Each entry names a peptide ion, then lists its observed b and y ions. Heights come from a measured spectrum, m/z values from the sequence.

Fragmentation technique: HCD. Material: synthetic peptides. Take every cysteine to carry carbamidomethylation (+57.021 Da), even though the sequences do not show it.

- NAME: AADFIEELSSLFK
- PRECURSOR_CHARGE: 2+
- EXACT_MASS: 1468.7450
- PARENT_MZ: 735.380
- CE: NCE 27
m/z	height	label
143.08	140	b_2
147.11	180	y_1
258.11	470	b_3
294.18	110	y_2
405.18	300	b_4
407.27	70	y_3
494.30	220	y_4
518.26	150	b_5
581.33	470	y_5
647.30	50	b_6
694.41	210	y_6
776.35	90	b_7
823.46	270	y_7
889.43	80	b_8
952.50	999	y_8
976.46	60	b_9
1065.58	549	y_9
1212.65	200	y_10
1327.68	150	y_11

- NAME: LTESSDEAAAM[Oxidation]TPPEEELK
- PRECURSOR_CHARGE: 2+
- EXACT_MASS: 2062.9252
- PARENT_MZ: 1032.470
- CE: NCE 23
m/z	height	label
147.11	60	y_1
260.20	70	y_2
389.24	70	y_3
431.21	20	b_4
518.28	80	y_4
633.27	70	b_6
744.38	40	y_6
762.32	90	b_7
833.35	160	b_8
841.43	999	y_7
860.88	40	y_16^2+
904.39	220	b_9
925.40	100	y_17^2+
942.48	370	y_8
975.43	160	b_10
1089.51	260	y_9
1122.46	170	b_11
1160.55	360	y_10
1223.51	420	b_12
1231.59	300	y_11
1302.62	130	y_12
1320.56	10	b_13
1431.67	40	y_13
1546.69	40	y_14
1633.73	10	y_15

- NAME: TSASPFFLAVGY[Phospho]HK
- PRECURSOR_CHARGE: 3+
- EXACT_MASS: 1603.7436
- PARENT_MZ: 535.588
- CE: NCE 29
m/z	height	label
147.11	80	y_1
189.09	360	b_2
284.17	50	y_2
434.21	80	y_7^2+
527.20	60	y_3
584.22	699	y_4
591.28	90	b_6
629.80	999	y_10^2+
673.32	360	y_11^2+
683.29	529	y_5
708.84	260	y_12^2+
738.35	90	b_7
752.36	180	y_13^2+
754.33	719	y_6
851.43	180	b_8
867.41	450	y_7
1014.48	350	y_8
1161.55	100	y_9

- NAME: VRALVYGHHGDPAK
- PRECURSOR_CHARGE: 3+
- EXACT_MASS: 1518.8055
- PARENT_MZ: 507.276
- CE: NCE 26
m/z	height	label
147.11	100	y_1
218.15	20	y_2
312.66	40	y_6^2+
315.20	470	y_3
381.19	20	y_7^2+
448.76	40	b_8^2+
487.25	40	y_5
517.29	60	b_9^2+
539.37	20	b_5
545.80	20	b_10^2+
603.31	999	b_11^2+
624.31	60	y_6
651.84	30	b_12^2+
687.36	150	b_13^2+
702.43	20	b_6
759.45	50	b_7
896.51	80	b_8

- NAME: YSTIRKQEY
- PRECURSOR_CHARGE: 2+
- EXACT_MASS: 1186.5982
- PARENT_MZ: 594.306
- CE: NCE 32
m/z	height	label
182.08	190	y_1
251.10	230	b_2
311.12	40	y_2
352.15	40	b_3
418.73	40	y_6^2+
439.18	20	y_3
439.25	220	b_7^2+
469.26	310	y_7^2+
503.77	440	b_8^2+
512.77	999	y_8^2+
567.28	80	y_4
621.34	110	b_5
723.38	220	y_5
749.43	270	b_6
836.46	230	y_6
877.49	230	b_7
937.51	689	y_7
1006.53	130	b_8
1024.54	699	y_8

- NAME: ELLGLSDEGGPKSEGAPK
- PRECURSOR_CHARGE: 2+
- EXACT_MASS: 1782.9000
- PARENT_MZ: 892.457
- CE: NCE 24
m/z	height	label
243.13	200	b_2
244.17	999	y_2
356.22	67	b_3
372.22	200	y_4
413.24	266	b_4
526.32	266	b_5
588.30	133	y_6
613.36	67	b_6
629.80	133	y_13^2+
686.34	133	y_14^2+
714.85	466	y_15^2+
728.38	133	b_7
771.39	733	y_16^2+
827.94	133	y_17^2+
857.43	133	b_8
870.47	466	y_9
927.49	333	y_10
1056.53	333	y_11
1171.56	200	y_12
1258.59	599	y_13
1412.69	133	b_14
1428.70	266	y_15
1540.75	466	b_16
1541.78	466	y_16

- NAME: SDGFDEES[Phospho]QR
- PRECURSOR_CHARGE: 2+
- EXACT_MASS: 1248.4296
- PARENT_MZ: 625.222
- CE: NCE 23
m/z	height	label
175.12	90	y_1
203.07	310	b_2
260.09	330	b_3
303.18	90	y_2
407.16	230	b_4
422.15	40	y_6^2+
470.18	250	y_3
495.68	80	y_7^2+
522.18	200	b_5
524.19	420	y_8^2+
581.71	80	y_9^2+
599.22	200	y_4
651.23	70	b_6
728.26	200	y_5
780.27	50	b_7
843.29	999	y_6
990.36	160	y_7
1047.38	380	y_8

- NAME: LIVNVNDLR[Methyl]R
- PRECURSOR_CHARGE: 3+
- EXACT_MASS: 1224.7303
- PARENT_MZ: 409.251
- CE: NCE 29
m/z	height	label
175.12	50	y_1
227.18	60	b_2
229.66	60	y_3^2+
393.73	40	y_6^2+
450.75	180	y_7^2+
458.32	20	y_3
500.29	999	y_8^2+
556.83	240	y_9^2+

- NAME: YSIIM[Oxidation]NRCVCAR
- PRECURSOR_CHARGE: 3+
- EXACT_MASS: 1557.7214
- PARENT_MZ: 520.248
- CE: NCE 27
m/z	height	label
175.12	20	y_1
251.10	180	b_2
364.19	20	b_3
406.19	20	y_3
468.22	60	y_7^2+
541.74	260	y_8^2+
598.28	659	y_9^2+
654.82	829	y_10^2+
698.34	999	y_11^2+

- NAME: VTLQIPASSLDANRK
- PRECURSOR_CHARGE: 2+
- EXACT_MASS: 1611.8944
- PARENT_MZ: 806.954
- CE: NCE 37
m/z	height	label
147.11	30	y_1
201.12	120	b_2
314.21	30	b_3
442.27	130	b_4
488.29	180	y_4
529.78	50	y_10^2+
603.32	20	y_5
803.44	40	y_7
890.47	50	y_8
961.51	40	y_9
1058.56	999	y_10
1171.64	110	y_11
1299.70	30	y_12

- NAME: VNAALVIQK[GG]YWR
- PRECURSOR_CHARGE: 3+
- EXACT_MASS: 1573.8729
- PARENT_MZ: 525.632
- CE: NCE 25
m/z	height	label
175.12	919	y_1
214.12	699	b_2
285.16	220	b_3
356.19	80	b_4
361.20	310	y_2
383.70	70	y_4^2+
447.73	200	y_5^2+
469.28	290	b_5
504.27	639	y_6^2+
524.26	460	y_3
553.81	500	y_7^2+
568.35	200	b_6
610.35	809	y_8^2+
645.87	450	y_9^2+
681.39	999	y_10^2+
738.41	609	y_11^2+
766.40	450	y_4
894.46	569	y_5
1007.54	549	y_6
1106.61	230	y_7
1219.69	70	y_8

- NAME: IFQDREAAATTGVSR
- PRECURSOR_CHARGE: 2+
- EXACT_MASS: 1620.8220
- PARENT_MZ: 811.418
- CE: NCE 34
m/z	height	label
175.12	444	y_1
418.24	111	y_4
559.80	999	y_11^2+
620.34	111	y_6
691.37	222	y_7
762.41	222	y_8
789.39	555	b_6
833.45	333	y_9
962.49	333	y_10
1002.50	111	b_9
1261.62	222	b_12

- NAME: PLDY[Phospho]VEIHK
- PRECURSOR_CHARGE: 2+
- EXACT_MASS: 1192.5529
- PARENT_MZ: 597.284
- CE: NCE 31
m/z	height	label
147.11	180	y_1
211.14	330	b_2
284.17	529	y_2
326.17	230	b_3
397.26	210	y_3
434.70	20	y_6^2+
492.22	80	y_7^2+
524.23	190	b_8^2+
526.30	110	y_4
548.76	330	y_8^2+
569.20	240	b_4
625.37	120	y_5
668.27	180	b_5
797.31	480	b_6
868.40	220	y_6
910.40	220	b_7
983.42	999	y_7
1047.45	80	b_8
1096.51	470	y_8

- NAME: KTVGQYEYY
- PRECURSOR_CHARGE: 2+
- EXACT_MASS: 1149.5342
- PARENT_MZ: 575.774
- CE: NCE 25
m/z	height	label
182.08	999	y_1
230.15	40	b_2
329.22	80	b_3
345.14	669	y_2
403.71	130	b_7^2+
474.19	30	y_3
485.24	70	b_8^2+
514.30	170	b_5
637.25	60	y_4
677.36	140	b_6
806.40	889	b_7
822.33	20	y_6
921.40	20	y_7
969.47	769	b_8